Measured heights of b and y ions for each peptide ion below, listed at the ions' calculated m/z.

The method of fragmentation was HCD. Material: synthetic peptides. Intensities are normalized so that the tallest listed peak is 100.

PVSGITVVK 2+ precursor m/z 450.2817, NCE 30
147.113 : 14 <y1>
197.128 : 31 <b2>
246.181 : 12 <y2>
284.160 : 6 <b3>
341.182 : 10 <b4>
345.250 : 4 <y3>
446.297 : 7 <y4>
454.266 : 4 <b5>
555.314 : 5 <b6>
559.381 : 2 <y5>
616.403 : 9 <y6>
654.382 : 3 <b7>
703.435 : 100 <y7>
753.451 : 1 <b8>
802.503 : 33 <y8>

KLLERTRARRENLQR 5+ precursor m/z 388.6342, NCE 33
175.119 : 100 <y1>
208.634 : 4 <y3²⁺>
303.178 : 43 <y2>
348.200 : 9 <y8³⁺>
371.235 : 29 <b6²⁺>
400.234 : 14 <y9³⁺>
408.228 : 29 <y6²⁺>
416.262 : 34 <y3>
433.917 : 30 <y10³⁺>
485.950 : 10 <y11³⁺>
486.278 : 14 <y7²⁺>
521.797 : 15 <y8²⁺>
528.964 : 16 <y12³⁺>
530.305 : 28 <y4>
566.659 : 12 <y13³⁺>
659.347 : 35 <y5>

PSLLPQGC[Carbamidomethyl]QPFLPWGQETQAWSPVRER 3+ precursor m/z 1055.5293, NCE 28
175.119 : 4 <y1>
185.092 : 7 <b2>
280.169 : 22 <y4²⁺>
298.176 : 39 <b3>
304.162 : 1 <y2>
328.696 : 1 <y5²⁺>
411.260 : 12 <b4>
465.251 : 1 <y7²⁺>
508.313 : 1 <b5>
615.323 : 2 <y10²⁺>
636.372 : 1 <b6>
772.384 : 2 <y13²⁺>
865.424 : 1 <y14²⁺>
913.950 : 13 <y15²⁺>
970.492 : 3 <y16²⁺>
981.482 : 2 <b9>
1044.026 : 1 <y17²⁺>
1092.553 : 20 <y18²⁺>
1156.582 : 4 <y19²⁺>
1236.598 : 4 <y20²⁺>
1265.108 : 15 <y21²⁺>
1329.138 : 4 <y22²⁺>
1377.664 : 100 <y23²⁺>
1434.206 : 5 <y24²⁺>
1490.748 : 2 <y25²⁺>
1534.264 : 1 <y26²⁺>

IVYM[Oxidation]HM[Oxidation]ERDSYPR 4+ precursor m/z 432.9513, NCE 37
175.119 : 76 <y1>
213.160 : 10 <b2>
272.172 : 34 <y2>
397.201 : 30 <y6²⁺>
402.849 : 24 <y9³⁺>
403.179 : 27 <b9³⁺>
435.235 : 13 <y3>
451.861 : 16 <y10³⁺>
461.723 : 25 <y7²⁺>
506.215 : 9 <y11³⁺>
522.267 : 100 <y4>
523.258 : 25 <b4>
535.240 : 37 <y8²⁺>
603.770 : 80 <y9²⁺>
604.265 : 49 <b9²⁺>
637.294 : 26 <y5>
677.287 : 16 <y10²⁺>
793.395 : 10 <y6>

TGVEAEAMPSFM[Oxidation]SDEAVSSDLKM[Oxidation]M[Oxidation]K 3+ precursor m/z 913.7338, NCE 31
147.113 : 21 <y1>
159.076 : 63 <b2>
258.145 : 94 <b3>
294.148 : 21 <y2>
387.187 : 51 <b4>
441.184 : 52 <y3>
458.225 : 32 <b5>
569.279 : 39 <y4>
587.267 : 31 <b6>
658.304 : 67 <b7>
682.363 : 20 <y5>
789.345 : 19 <b8>
884.422 : 47 <y7>
927.402 : 25 <y16²⁺>
971.454 : 100 <y8>
975.928 : 81 <y17²⁺>
1070.522 : 40 <y9>
1076.967 : 23 <y19²⁺>
1141.559 : 36 <y10>
1177.007 : 19 <y21²⁺>
1223.527 : 18 <b23²⁺>
1472.661 : 23 <y13>

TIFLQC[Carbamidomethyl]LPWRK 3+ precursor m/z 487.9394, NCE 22
147.113 : 1 <y1>
215.139 : 11 <b2>
293.677 : 1 <y4²⁺>
303.214 : 1 <y2>
362.207 : 1 <b3>
430.234 : 1 <y6²⁺>
475.292 : 1 <b4>
489.293 : 1 <y3>
494.263 : 4 <y7²⁺>
550.805 : 8 <y8²⁺>
586.346 : 4 <y4>
603.350 : 1 <b5>
624.340 : 100 <y9²⁺>
680.882 : 2 <y10²⁺>
699.430 : 1 <y5>
763.381 : 1 <b6>
859.461 : 1 <y6>
987.519 : 1 <y7>

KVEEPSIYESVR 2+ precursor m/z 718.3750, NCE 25
175.119 : 7 <y1>
228.171 : 21 <b2>
274.187 : 1 <y2>
357.213 : 15 <b3>
361.219 : 8 <y3>
475.751 : 9 <y8²⁺>
486.256 : 43 <b4>
490.262 : 3 <y4>
540.272 : 1 <y9²⁺>
583.309 : 2 <b5>
604.793 : 1 <y10²⁺>
653.325 : 13 <y5>
654.328 : 6 <y11²⁺>
670.341 : 1 <b6>
766.409 : 3 <y6>
783.425 : 5 <b7>
853.441 : 5 <y7>
946.488 : 2 <b8>
950.494 : 100 <y8>
1075.531 : 3 <b9>
1079.537 : 25 <y9>
1162.563 : 1 <b10>
1208.579 : 61 <y10>
1261.631 : 2 <b11>
1307.648 : 28 <y11>

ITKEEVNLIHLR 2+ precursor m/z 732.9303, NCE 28
175.119 : 21 <y1>
215.139 : 11 <b2>
288.203 : 19 <y2>
343.234 : 9 <b3>
425.262 : 43 <y3>
472.277 : 26 <b4>
538.346 : 22 <y4>
601.319 : 11 <b5>
625.864 : 100 <y10²⁺>
651.430 : 10 <y5>
676.388 : 61 <y11²⁺>
700.388 : 15 <b6>
765.473 : 32 <y6>
864.541 : 28 <y7>
927.515 : 6 <b8>
993.584 : 41 <y8>
1040.599 : 14 <b9>
1122.627 : 62 <y9>
1250.722 : 13 <y10>

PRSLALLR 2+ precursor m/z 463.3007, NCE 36
175.119 : 100 <y1>
254.161 : 25 <b2>
288.203 : 4 <y2>
401.287 : 7 <y3>
414.774 : 15 <y7²⁺>
472.324 : 15 <y4>
525.314 : 38 <b5>
585.408 : 19 <y5>
638.398 : 59 <b6>
672.440 : 71 <y6>
751.482 : 21 <b7>